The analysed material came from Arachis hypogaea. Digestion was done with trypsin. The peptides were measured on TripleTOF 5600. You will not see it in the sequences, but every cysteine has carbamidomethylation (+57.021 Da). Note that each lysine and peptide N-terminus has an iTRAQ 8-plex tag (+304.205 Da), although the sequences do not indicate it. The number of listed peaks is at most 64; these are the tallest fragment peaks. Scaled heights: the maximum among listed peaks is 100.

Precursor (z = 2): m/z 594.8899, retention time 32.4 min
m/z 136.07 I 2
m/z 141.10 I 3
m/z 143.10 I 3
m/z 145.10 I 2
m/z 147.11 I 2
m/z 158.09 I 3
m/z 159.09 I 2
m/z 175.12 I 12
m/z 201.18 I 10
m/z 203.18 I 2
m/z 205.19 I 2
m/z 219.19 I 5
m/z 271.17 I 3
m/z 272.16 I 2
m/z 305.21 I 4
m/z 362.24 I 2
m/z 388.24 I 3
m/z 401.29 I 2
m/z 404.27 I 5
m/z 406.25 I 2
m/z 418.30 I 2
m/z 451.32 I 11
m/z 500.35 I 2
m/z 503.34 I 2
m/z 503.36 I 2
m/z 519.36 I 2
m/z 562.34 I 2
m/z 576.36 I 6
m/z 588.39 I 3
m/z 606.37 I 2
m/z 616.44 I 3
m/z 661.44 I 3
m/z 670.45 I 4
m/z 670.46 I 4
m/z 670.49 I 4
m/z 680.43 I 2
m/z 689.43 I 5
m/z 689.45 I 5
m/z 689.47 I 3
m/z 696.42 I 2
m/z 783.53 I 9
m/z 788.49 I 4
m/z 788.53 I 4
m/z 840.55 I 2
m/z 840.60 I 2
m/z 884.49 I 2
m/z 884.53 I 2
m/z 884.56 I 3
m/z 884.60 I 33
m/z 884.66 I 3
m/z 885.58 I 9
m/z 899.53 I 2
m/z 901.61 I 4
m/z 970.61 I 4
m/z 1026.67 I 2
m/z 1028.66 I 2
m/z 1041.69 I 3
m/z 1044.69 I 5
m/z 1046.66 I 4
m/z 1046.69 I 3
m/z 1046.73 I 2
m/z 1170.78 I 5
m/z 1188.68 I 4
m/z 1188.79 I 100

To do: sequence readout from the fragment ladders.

Precursor: m/z 594.8899; charge: 2+; neutral mass: 1187.765 Da.

y ladder as read from the C-terminus, with water plus a proton (19.018) as the base:
y1 175.12: +156.10 = R
y3 401.29: +226.17 = tentatively L/I + L/I
y4 500.35: +99.06 = V
y6 670.46: +170.11 = perhaps A + V, or G + L/I (order unknown)
y7 783.53: +113.07 = L/I
MH+ minus the last y ion: 405.24 = T with the terminal +304.21

For the b series, read from the N-terminus and start from a proton (1.007):
b? 576.36: +575.35 = perhaps D + R, after taking off the terminal +304.21 (order unknown)
b? 689.45: +113.09 = L/I
b? 788.53: +99.08 = V
b? 901.61: +113.08 = L/I
Beyond the last b ion, up to the whole peptide (MH+, less water): 269.15 = residues not identified by this step

Across the two ladders, b 576.36 to the complement of y 670.46: 57.04 = G
Across the two ladders, b 901.61 to the complement of y 175.12: 113.05 = L/I

Matched peptide: TLGLVLLR. Calculated mass: 1187.791 Da. Note that the steps do not separate L from I.

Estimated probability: 0.99
Assigned peaks:
- 158.09: y1-NH3
- 175.12: y1
- 271.17: y2-NH3
- 305.21: whole tag
- 401.29: y3
- 500.35: y4
- 576.36: b3
- 670.46: y6
- 689.45: b4
- 783.53: y7
- 788.53: b5
- 901.61: b6
- 1188.79: parent